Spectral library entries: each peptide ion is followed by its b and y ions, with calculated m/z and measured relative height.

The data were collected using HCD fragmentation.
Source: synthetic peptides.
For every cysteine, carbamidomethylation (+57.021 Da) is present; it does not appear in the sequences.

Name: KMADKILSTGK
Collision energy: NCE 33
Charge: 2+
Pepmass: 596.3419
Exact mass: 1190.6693
#Mass  Relative intensity  annotation
147.113  40  y1
204.134  42  y2
260.143  8  b2
305.182  21  y3
392.214  42  y4
446.207  23  b4
466.774  9  y9^2+
505.298  40  y5
532.294  40  y10^2+
574.302  17  b5
618.382  30  y6
687.386  9  b6
746.477  34  y7
800.470  11  b7
861.504  30  y8
932.541  100  y9
1045.571  13  b10
1063.582  79  y10

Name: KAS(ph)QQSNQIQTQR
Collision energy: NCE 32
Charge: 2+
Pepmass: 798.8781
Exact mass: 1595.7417
#Mass  Relative intensity  annotation
175.119  32  y1
200.139  70  b2
303.178  17  y2
404.225  42  y3
532.284  67  y4
615.813  9  y10^2+
645.368  37  y5
773.426  22  y6
887.469  42  y7
974.501  100  y8
1065.472  11  b9
1102.560  63  y9
1230.619  79  y10

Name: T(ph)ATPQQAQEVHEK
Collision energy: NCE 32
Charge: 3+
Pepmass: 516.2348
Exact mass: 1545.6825
#Mass  Relative intensity  annotation
147.113  12  y1
207.111  5  y3^2+
253.058  5  b2
256.645  9  y4^2+
276.155  21  y2
321.166  3  y5^2+
385.196  7  y6^2+
413.214  70  y3
420.714  8  y7^2+
512.283  52  y4
597.299  66  y10^2+
641.325  100  y5
647.823  15  y11^2+
769.384  74  y6
840.421  57  y7
968.480  20  y8
1096.538  5  y9

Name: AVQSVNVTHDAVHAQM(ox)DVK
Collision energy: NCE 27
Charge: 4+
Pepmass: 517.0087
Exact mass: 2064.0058
#Mass  Relative intensity  annotation
147.113  16  y1
171.113  78  b2
246.181  81  y2
299.171  16  b3
315.160  6  y8^3+
422.703  16  y7^2+
456.551  6  y12^3+
489.573  9  y13^3+
507.755  31  y9^2+
508.244  25  y4
527.588  34  y14^3+
560.611  12  y15^3+
565.269  9  y10^2+
589.621  94  y16^3+
611.315  9  b12^2+
632.307  100  y17^3+
633.798  22  y11^2+
636.302  9  y5
665.330  6  y18^3+
684.322  44  y12^2+
707.339  9  y6
733.856  12  y13^2+
790.878  38  y14^2+
840.412  19  y15^2+
844.398  12  y7
883.928  9  y16^2+